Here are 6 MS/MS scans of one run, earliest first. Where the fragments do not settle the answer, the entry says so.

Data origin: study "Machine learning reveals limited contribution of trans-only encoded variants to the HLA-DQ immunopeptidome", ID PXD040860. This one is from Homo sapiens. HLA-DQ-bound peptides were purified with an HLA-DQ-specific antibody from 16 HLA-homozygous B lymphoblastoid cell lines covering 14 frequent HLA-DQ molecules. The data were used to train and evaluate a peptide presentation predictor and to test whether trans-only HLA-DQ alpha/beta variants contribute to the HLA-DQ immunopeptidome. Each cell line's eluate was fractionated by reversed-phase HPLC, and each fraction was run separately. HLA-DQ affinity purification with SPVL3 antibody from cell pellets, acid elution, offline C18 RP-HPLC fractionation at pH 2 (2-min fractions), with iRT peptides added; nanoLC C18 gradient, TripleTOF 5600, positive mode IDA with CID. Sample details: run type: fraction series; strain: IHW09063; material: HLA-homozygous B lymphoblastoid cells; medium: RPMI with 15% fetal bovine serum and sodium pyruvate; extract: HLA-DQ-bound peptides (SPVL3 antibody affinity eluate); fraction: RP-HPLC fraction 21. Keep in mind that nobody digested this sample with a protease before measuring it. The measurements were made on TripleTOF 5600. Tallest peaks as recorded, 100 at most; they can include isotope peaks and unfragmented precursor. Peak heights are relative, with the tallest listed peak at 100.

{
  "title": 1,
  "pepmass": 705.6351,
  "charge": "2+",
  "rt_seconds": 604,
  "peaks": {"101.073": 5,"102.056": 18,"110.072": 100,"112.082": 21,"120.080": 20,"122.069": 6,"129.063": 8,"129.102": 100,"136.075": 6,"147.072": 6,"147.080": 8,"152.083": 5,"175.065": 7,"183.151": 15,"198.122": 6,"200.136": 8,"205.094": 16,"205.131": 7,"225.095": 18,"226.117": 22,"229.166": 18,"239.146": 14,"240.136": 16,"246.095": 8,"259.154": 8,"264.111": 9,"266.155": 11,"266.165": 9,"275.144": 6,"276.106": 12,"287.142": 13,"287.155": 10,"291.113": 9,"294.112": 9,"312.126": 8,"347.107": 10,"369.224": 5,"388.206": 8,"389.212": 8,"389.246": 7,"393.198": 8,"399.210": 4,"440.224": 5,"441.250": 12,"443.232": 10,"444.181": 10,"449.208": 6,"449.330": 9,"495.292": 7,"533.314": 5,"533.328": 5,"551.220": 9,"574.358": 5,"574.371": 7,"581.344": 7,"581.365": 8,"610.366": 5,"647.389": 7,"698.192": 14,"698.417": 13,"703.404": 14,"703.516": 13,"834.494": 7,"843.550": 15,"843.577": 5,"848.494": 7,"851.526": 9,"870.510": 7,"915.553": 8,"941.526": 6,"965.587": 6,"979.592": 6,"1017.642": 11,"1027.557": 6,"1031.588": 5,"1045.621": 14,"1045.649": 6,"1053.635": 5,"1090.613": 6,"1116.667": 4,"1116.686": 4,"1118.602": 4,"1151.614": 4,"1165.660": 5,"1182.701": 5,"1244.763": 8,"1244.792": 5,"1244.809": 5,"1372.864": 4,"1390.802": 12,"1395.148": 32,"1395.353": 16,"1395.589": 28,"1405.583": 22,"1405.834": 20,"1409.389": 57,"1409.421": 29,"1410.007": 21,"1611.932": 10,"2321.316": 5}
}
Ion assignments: no assignments
First choice: no reliable match
Measured neutral mass: 1409.256 Da

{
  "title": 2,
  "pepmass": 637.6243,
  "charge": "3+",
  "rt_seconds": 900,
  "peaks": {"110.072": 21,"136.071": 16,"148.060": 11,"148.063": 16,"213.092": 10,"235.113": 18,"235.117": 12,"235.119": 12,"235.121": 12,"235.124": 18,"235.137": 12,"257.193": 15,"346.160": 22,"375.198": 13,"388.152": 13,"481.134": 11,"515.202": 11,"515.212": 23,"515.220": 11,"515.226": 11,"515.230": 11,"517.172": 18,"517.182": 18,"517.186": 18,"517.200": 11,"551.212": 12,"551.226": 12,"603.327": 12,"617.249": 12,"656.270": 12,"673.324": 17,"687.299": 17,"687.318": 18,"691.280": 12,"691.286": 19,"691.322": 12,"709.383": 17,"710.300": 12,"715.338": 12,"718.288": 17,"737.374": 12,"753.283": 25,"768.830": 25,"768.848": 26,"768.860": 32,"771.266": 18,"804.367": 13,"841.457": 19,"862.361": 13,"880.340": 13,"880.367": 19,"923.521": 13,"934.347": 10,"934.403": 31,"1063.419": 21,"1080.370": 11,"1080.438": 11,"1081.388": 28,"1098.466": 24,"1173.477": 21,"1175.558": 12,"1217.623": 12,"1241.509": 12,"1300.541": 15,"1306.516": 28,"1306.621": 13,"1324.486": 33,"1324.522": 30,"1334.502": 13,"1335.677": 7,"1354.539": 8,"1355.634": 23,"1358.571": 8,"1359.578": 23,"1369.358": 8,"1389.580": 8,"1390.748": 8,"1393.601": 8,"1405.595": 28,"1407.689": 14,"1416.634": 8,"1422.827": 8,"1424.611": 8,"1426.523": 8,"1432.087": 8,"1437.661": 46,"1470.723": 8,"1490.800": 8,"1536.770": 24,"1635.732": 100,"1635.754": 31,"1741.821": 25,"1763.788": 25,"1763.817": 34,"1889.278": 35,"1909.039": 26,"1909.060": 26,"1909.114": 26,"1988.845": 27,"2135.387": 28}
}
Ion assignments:
1635.732  b13+
1324.522  b10+
1306.516  b10-H2O+
1081.388  b8+
1763.788  b14+
768.830  b12++
753.283  b6-H2O+
346.160  b3-H2O+
1063.419  b8-H2O+
110.072  imm H
771.266  b6+
375.198  y3+
710.300  b11-H2O++
656.270  b5+
235.119  b2+
148.060  y1+
934.347  b7+
First choice: HPEEYDYM(+15.99)KDIVVQE
ID confidence: 0.99
Molecular formula: C84H123N19O30S; Precursor error: +5.6 ppm; Taxon: Homo sapiens; Measured neutral mass: 1909.851 Da

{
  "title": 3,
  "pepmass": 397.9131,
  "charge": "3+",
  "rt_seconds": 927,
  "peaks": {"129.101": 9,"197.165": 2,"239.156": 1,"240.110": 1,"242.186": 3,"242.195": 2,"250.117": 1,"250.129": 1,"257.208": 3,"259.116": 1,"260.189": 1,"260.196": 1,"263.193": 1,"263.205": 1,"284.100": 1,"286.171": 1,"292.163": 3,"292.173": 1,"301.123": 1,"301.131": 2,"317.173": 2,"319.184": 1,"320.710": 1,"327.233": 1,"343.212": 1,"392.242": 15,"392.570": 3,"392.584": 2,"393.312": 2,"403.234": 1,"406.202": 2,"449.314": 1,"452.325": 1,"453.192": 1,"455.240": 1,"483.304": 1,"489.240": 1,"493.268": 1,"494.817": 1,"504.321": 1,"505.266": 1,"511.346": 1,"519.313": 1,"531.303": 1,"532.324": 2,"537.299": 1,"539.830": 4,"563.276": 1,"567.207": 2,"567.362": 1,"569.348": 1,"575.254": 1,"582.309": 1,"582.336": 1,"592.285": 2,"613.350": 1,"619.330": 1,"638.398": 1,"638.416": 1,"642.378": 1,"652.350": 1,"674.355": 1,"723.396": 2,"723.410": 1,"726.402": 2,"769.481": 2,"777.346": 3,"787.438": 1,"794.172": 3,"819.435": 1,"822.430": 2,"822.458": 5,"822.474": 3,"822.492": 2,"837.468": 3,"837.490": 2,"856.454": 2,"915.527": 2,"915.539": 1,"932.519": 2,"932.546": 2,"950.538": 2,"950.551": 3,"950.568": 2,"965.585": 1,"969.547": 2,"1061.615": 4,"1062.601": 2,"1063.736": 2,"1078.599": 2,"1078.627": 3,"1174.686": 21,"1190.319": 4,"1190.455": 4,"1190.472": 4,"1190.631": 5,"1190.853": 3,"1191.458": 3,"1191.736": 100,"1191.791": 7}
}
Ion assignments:
1191.736  precursor+
392.242  precursor-NH3+++
822.458  y6+
242.186  b2+
950.551  y7+
392.570  precursor-NH3+++ iso1
532.324  y8++
932.546  b7+
915.527  b7-NH3+
723.396  y5+
769.481  b6+
260.196  y2+
452.325  b4-NH3+
638.398  b5-NH3+
537.299  y4+
First choice: KIKVWNYKL
ID confidence: 0.90
Molecular formula: C59H94N14O12; Precursor error: -0.1 ppm; Taxon: Homo sapiens; Measured neutral mass: 1190.717 Da

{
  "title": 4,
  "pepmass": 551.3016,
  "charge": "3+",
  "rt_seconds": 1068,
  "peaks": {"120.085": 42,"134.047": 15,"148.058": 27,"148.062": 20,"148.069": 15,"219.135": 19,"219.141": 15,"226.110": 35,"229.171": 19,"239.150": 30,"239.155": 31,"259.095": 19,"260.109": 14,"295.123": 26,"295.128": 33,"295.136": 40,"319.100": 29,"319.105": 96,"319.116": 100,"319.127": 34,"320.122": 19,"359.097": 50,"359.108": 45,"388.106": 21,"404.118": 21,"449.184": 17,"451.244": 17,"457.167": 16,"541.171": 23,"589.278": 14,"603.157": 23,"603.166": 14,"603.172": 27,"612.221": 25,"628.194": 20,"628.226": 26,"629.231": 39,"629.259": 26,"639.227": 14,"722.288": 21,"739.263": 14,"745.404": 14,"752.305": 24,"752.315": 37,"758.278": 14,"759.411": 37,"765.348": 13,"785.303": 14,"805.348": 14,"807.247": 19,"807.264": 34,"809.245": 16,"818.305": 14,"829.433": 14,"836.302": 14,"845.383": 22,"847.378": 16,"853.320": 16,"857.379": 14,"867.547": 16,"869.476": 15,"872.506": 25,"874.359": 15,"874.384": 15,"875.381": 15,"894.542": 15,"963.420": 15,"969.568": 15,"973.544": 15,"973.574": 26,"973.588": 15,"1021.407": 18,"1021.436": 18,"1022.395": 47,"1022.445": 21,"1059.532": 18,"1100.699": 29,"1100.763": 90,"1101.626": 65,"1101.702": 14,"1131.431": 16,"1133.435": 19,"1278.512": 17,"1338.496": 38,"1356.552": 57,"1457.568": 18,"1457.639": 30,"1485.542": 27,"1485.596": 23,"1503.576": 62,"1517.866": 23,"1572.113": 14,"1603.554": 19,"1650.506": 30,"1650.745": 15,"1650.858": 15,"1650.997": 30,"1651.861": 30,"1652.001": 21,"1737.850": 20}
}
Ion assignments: no assignments
First choice: no reliable match
Measured neutral mass: 1650.883 Da

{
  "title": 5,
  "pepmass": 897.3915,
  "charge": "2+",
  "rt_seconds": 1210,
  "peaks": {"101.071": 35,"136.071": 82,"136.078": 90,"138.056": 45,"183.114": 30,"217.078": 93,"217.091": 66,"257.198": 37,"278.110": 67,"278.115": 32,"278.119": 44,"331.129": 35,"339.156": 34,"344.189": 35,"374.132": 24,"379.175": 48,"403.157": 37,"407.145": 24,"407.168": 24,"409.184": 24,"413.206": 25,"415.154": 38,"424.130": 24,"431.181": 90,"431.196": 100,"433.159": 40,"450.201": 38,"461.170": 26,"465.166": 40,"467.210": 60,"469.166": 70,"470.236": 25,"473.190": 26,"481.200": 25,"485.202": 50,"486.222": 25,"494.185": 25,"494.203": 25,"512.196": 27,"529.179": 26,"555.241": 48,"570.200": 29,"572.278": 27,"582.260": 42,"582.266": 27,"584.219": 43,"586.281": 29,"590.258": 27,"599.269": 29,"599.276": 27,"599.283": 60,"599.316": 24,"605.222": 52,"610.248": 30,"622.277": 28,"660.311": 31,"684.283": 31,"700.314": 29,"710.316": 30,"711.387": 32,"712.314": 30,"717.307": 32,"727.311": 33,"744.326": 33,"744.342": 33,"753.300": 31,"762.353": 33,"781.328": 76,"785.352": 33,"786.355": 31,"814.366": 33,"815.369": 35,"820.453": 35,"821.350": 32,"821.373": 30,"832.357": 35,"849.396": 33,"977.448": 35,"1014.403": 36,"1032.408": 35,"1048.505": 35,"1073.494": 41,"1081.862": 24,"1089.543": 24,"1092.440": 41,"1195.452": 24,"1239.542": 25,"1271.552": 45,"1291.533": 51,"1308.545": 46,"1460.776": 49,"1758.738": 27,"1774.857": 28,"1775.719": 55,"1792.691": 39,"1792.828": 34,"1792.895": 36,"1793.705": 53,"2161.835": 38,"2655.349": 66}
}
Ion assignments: no assignments
First choice: no confident match
Measured neutral mass: 1792.768 Da

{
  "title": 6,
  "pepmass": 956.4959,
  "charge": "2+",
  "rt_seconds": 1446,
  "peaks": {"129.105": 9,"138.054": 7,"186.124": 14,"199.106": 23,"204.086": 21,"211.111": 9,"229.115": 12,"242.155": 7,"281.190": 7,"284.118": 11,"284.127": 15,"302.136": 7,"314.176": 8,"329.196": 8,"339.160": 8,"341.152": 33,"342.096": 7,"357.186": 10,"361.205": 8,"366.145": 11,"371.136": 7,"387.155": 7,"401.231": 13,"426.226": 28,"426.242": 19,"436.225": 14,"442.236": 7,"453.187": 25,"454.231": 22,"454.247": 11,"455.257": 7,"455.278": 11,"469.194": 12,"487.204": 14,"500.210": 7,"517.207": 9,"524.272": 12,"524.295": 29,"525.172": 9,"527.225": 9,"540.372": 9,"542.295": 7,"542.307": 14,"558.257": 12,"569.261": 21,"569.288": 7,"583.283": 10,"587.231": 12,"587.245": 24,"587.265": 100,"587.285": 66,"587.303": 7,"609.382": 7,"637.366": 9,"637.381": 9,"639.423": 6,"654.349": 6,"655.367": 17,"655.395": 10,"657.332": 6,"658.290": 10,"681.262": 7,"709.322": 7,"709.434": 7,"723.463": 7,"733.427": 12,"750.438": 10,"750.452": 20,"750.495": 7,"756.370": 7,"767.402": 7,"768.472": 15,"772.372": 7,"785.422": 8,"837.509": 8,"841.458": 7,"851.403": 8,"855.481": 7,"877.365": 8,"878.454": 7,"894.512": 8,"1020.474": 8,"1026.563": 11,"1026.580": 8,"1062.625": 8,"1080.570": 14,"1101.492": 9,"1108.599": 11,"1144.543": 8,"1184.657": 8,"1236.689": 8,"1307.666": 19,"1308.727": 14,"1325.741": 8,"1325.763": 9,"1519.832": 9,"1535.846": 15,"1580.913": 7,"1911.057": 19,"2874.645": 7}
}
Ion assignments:
587.265  y6+
454.231  int(PEGGL)
569.261  y6-H2O+
750.452  b7-H2O+
1307.666  b13-H2O+
655.367  b6+
284.127  int(DAP)
768.472  b7+
1308.727  b13-NH3+
229.115  b2+
524.272  b5-H2O+
1026.563  b10+
658.290  y7+
637.366  b6-H2O+
211.111  b2-H2O+
1325.741  b13+
1236.689  b12-H2O+
1144.543  y12+
894.512  b9-H2O+
837.509  b8-H2O+
855.481  b8+
767.402  b15-H2O++
542.295  b5+
654.349  b13-H2O++
First choice: EVGKQLISGNLDAPEGGLD
ID confidence: 0.90
Molecular formula: C81H134N22O31; Precursor error: +9.8 ppm; Taxon: Homo sapiens; Measured neutral mass: 1910.977 Da